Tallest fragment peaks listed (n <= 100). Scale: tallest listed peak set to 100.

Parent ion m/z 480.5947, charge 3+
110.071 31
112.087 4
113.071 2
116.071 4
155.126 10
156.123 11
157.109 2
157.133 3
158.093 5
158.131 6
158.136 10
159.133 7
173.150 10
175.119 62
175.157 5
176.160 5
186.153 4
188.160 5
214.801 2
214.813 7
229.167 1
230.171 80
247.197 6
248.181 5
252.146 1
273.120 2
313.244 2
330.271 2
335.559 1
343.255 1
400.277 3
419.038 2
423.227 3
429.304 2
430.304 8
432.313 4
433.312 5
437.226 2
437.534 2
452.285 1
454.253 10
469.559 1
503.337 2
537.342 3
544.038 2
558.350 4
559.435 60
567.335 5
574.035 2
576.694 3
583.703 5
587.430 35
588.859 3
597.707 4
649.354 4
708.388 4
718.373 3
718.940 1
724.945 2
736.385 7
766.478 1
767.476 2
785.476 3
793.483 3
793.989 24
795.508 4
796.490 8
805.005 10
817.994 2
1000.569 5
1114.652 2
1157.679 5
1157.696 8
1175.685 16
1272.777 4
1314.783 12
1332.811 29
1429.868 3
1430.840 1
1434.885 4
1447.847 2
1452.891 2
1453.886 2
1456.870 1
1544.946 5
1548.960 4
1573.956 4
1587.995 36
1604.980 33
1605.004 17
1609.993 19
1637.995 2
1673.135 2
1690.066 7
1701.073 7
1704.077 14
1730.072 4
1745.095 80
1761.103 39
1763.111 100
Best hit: [+229.1629]-FSQGSHLAAHR [0.90]
Bond coverage: 5 of 10
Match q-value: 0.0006
Protein match: DNA-binding protein REPIN1 (REPIN1, Q9BWE0)
Protein's organism: Homo sapiens
Precursor neutral mass: 1438.762 Da
Annotation: imm(H) 110.071, imm(R-NH3) 112.087, y1-H2O 157.109, y1-NH3 158.093, y1 175.119, cleaved tag 230.171, b6²⁺ 437.226, y4 454.253, y5 567.335, b4 649.354, a5 708.388, b5-H2O 718.373, b5 736.385

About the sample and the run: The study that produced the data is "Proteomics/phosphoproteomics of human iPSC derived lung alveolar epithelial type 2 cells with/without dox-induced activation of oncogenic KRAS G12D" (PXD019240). This one is from Homo sapiens. Conditions of this sample: strain: iPSC line with NKX2-1 GFP and SFTPC tdTomato reporters; material: iPSC-derived alveolar epithelial type 2 cells; genotype: doxycycline-inducible KRAS G12D in AAVS1; extract: whole proteome; tmt mix: doxycycline vs vehicle. The proteins underwent trypsin digestion. Mass spectrometer used: Q Exactive HF-X. Charge deconvolution was applied to those fragments whose charge was readable.